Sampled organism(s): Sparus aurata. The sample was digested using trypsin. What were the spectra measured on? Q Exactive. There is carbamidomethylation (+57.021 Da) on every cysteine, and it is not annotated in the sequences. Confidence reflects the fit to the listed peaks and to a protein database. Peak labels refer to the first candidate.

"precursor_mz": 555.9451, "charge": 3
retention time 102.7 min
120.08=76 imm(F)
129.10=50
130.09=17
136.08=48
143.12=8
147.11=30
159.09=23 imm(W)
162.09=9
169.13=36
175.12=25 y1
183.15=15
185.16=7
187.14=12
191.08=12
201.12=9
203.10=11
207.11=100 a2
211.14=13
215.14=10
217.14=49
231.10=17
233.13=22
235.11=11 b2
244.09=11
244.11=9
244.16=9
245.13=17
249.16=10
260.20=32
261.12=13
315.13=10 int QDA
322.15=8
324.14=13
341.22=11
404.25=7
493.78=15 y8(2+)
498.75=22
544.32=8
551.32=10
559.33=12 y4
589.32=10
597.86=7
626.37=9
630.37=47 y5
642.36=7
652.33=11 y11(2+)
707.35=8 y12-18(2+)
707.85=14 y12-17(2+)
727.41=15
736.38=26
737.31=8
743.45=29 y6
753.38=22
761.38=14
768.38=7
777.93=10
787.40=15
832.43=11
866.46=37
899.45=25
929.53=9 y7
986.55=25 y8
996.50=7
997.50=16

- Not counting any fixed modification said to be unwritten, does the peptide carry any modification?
  No, none to report.

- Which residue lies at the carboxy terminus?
  R (arginine).

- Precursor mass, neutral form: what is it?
  1664.813 Da, which is the difference m/z − 1.00728 multiplied by 3.

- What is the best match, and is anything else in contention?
  SFQDAMGWIAQQKR [99%]

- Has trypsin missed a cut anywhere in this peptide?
  Cleavage was missed after K13, for a total of 1.

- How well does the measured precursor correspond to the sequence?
  m/z calculated: 555.9437. Resulting error: +2.5 ppm.